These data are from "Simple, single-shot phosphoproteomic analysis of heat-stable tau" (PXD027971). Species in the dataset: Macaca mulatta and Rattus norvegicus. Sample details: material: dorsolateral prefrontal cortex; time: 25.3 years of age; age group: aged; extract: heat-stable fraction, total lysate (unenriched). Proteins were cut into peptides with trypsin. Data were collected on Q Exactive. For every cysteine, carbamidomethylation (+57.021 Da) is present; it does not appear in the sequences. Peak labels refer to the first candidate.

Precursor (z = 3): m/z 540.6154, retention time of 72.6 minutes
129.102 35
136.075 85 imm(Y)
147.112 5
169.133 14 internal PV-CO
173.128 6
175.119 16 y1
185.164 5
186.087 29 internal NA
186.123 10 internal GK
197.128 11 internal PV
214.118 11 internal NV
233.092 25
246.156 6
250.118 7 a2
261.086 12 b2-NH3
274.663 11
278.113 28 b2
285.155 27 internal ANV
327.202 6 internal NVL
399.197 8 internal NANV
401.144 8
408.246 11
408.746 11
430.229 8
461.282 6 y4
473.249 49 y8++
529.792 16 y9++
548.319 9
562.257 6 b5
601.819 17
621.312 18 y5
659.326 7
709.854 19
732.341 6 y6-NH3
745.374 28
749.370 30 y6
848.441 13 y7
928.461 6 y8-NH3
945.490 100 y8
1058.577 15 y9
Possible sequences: {"YNANVLPVQCTGKR": 0.99}
Mods: only the fixed ones
Molecular formula: C69H114N22O21S
Error: -0.4 ppm
Precursor neutral mass: 1618.824 Da
Order taken from the database: Y1-N2, A3-V5, T11-K13